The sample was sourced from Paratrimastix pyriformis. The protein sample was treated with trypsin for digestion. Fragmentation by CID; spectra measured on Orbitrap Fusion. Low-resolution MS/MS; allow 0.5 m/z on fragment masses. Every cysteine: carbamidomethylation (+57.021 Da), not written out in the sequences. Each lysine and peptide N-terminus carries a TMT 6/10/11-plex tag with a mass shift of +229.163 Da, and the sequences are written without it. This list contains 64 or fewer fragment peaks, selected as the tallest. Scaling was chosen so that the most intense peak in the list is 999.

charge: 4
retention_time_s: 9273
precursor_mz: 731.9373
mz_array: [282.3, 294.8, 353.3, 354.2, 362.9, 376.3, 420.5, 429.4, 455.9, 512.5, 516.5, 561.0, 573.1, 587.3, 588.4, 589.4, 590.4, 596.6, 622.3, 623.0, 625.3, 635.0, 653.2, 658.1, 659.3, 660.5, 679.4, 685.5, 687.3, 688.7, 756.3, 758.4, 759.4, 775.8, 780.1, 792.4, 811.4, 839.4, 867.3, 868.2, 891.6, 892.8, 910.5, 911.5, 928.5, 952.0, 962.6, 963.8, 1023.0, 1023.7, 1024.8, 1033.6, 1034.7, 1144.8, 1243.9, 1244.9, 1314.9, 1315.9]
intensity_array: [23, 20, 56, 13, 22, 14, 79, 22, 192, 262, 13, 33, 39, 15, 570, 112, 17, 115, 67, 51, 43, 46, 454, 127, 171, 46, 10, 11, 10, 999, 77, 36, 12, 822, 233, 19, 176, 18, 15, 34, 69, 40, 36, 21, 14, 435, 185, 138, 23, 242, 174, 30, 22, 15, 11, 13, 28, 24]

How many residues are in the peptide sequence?
26 amino acid residues.

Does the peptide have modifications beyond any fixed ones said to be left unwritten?
No, none.

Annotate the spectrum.
- b13²⁺, 688.7
- y13²⁺, 775.8
- y3, 588.4
- b12²⁺, 653.2
- y17²⁺, 952.0
- b9²⁺, 512.5
- b9, 1023.7
- b8²⁺ or y7-H2O²⁺, 455.9
- y14²⁺ or a7, 811.4
- b9 iso1, 1024.8
- y4, 659.3
- b11²⁺, 596.6
- y3 iso1, 589.4
- y4 iso1, 660.5
- b5, 625.3
- y5, 758.4
- b3, 429.4
- y5 iso1, 759.4

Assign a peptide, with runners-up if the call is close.
GAAPVVDALPAIAPPVQTVGLVAPDK
Confidence in the match: 0.99

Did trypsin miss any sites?
Zero missed sites.